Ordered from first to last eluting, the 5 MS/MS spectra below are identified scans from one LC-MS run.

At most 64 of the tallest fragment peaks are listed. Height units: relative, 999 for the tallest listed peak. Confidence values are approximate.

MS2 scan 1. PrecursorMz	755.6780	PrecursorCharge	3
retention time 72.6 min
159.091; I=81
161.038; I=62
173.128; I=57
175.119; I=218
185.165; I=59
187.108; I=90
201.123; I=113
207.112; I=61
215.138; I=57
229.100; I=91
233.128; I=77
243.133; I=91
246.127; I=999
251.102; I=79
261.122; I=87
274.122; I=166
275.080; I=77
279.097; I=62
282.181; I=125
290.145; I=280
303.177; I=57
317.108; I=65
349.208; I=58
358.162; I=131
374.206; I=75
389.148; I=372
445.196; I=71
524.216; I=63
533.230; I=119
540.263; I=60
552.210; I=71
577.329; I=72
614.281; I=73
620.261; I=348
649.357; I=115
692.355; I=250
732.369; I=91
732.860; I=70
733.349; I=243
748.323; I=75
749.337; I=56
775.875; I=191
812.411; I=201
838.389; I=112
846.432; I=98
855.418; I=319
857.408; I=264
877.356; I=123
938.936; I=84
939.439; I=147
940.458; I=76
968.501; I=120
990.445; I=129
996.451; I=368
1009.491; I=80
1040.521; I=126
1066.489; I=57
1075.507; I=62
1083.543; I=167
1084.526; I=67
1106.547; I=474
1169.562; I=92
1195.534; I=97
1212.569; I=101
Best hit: C(cam)IDYYSGGDKPYLISGADDR, probability 0.99
Peak identities:
internal IS-28: 173.128
y1: 175.119
internal IS: 201.123
internal PY-28: 233.128
a2: 246.127
internal YS: 251.102
internal PY: 261.122
b2: 274.122
internal DY: 279.097
y2: 290.145
internal SGGD: 317.108
internal PYL: 374.206
b3: 389.148
a4: 524.216
y5: 533.230
b4: 552.210
y6: 620.261
y7: 733.349
y15^2: 775.875
y8: 846.432
y16^2: 857.408
y17^2: 938.936
y17^2+i: 939.439
y18^2: 996.451
y9: 1009.491
y10: 1106.547

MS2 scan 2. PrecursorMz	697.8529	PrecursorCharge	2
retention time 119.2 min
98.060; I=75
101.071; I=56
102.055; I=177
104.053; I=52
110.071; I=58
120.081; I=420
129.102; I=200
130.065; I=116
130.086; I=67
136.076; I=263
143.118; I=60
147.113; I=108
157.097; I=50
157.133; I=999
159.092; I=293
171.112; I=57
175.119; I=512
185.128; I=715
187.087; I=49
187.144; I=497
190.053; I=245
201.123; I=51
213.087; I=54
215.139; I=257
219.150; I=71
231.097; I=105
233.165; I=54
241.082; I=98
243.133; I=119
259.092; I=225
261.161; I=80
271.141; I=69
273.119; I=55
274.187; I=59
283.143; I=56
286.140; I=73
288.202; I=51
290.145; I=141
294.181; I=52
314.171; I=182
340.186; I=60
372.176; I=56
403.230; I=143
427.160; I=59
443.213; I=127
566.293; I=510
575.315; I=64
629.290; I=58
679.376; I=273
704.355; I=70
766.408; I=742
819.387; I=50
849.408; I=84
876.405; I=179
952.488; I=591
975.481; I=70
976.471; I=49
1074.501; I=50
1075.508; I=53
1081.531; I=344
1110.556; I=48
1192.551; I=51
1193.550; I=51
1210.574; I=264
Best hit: ALEEWSIYIDR, probability 0.99
Peak identities:
immonium E: 102.055
immonium Y: 136.076
a2: 157.133
immonium W: 159.092
y1: 175.119
b2: 185.128
internal SI: 201.123
internal LE-28: 215.139
internal EE-28: 231.097
internal EE-18: 241.082
internal LE: 243.133
internal EE: 259.092
y2-17: 273.119
y2: 290.145
b3: 314.171
internal LEE: 372.176
y3: 403.230
b4: 443.213
y4: 566.293
b5: 629.290
y5: 679.376
y6: 766.408
y7: 952.488
y8: 1081.531
y9-18: 1192.551
y9-17: 1193.550
y9: 1210.574

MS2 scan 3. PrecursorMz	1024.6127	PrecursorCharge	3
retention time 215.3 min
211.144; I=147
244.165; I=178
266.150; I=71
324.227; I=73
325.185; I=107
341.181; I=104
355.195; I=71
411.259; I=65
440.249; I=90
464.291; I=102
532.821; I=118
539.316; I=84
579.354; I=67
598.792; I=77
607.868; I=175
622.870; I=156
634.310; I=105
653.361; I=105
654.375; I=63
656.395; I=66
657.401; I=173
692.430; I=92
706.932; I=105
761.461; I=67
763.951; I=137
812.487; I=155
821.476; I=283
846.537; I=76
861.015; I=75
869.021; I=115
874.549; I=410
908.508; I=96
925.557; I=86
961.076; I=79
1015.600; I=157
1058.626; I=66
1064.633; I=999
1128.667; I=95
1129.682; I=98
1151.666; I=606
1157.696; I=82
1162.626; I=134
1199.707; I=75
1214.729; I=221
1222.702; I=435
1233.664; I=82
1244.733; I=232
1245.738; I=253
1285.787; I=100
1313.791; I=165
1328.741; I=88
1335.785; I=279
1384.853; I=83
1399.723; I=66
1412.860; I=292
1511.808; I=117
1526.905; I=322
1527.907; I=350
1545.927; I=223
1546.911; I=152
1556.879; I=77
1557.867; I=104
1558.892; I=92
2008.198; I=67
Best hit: RPPIPVTIPSVGVVNPILASPPTLGLLEPK, probability 0.98
Peak identities:
internal PI: 211.144
y2: 244.165
internal PIL: 324.227
internal NPI: 325.185
internal PSVG: 341.181
y3-18: 355.195
internal IPVT: 411.259
internal PSVGV: 440.249
b4: 464.291
y10^2: 532.821
internal PSVGVV: 539.316
b11^2: 579.354
b12^2: 607.868
y6: 656.395
b13^2: 657.401
b14^2: 706.932
b7: 761.461
b15^2: 763.951
b16^2: 812.487
y16-18^2: 821.476
b17^2: 869.021
b8: 874.549
b18^2: 925.557
b19^2: 961.076
b10: 1058.626
y10: 1064.633
y11: 1151.666
b11: 1157.696
b24-18^2: 1199.707
b12: 1214.729
y12: 1222.702
a13: 1285.787
b13: 1313.791
y13: 1335.785
b14: 1412.860
b15: 1526.905
y15-18: 1527.907
y15: 1545.927
b20: 2008.198

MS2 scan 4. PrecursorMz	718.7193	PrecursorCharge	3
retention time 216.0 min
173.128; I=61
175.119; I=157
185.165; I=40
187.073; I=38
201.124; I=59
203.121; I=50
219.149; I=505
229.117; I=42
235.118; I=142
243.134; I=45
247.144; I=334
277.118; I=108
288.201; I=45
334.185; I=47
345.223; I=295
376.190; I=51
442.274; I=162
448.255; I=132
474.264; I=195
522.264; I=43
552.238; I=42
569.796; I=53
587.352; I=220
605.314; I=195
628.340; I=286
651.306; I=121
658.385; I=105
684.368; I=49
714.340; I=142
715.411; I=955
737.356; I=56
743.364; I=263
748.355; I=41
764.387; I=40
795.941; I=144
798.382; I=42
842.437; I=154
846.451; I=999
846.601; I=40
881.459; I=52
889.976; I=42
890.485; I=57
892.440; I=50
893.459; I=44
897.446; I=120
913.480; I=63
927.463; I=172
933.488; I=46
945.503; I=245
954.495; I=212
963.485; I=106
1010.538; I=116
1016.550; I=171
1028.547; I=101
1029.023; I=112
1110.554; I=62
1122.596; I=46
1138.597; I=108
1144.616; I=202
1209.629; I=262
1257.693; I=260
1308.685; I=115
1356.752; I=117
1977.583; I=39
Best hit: VFETSPHVIQAVMGALEGLR, probability 0.99
Peak identities:
y1: 175.119
internal EG: 187.073
a2: 219.149
internal PH: 235.118
internal LE: 243.134
b2: 247.144
internal FE: 277.118
y2: 288.201
internal PHV: 334.185
y3: 345.223
b3: 376.190
y4: 474.264
b10^2: 569.796
y5: 587.352
b11^2: 605.314
y6: 658.385
y7: 715.411
y15^2: 795.941
b7: 798.382
y8: 846.451
y17-17^2: 881.459
y17^2: 889.976
y17^2+i: 890.485
b8: 897.446
y9: 945.503
y18^2: 954.495
b9: 1010.538
y10: 1016.550
b10: 1138.597
y11: 1144.616
b11: 1209.629
y12: 1257.693
b12: 1308.685
y13: 1356.752

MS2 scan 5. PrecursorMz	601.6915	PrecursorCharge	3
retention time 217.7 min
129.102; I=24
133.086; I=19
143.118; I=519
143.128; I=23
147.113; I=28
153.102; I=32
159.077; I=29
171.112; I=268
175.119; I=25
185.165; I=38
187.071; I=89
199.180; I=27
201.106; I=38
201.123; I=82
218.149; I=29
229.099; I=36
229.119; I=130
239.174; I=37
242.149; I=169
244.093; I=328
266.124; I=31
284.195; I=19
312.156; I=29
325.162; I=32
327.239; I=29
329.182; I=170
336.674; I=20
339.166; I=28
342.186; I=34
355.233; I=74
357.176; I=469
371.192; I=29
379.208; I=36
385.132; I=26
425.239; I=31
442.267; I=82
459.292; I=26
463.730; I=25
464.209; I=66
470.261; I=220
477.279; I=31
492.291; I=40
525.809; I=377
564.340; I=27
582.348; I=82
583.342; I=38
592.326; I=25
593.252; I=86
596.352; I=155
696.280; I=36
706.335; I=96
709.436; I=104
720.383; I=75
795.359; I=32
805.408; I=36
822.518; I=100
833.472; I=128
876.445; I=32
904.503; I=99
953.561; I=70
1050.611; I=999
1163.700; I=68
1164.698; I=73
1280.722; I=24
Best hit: AVIDAGLIPMIIHQLAK, probability 0.99
Peak identities:
y1-18: 129.102
a2: 143.118
y1: 147.113
b2-18: 153.102
internal DA-28: 159.077
b2: 171.112
internal DA: 187.071
internal PM-28: 201.106
y2-17: 201.123
y2: 218.149
internal PM: 229.099
internal ID: 229.119
internal QL: 242.149
internal DAG: 244.093
internal HQ: 266.124
b3: 284.195
internal IPM: 342.186
internal AGLI: 355.233
internal IDAG: 357.176
internal IHQ: 379.208
y4-17: 442.267
y4: 459.292
b5: 470.261
y8^2: 477.279
internal IIHQ: 492.291
y9^2: 525.809
y10^2: 582.348
internal PMIIH: 592.326
y5: 596.352
y6: 709.436
internal PMIIHQ: 720.383
y7: 822.518
y8: 953.561
y9: 1050.611
y10: 1163.700
y10+i: 1164.698

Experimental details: The sample was taken from Homo sapiens. Experimental condition: strain: LoVo. Peptide fragmentation: HCD.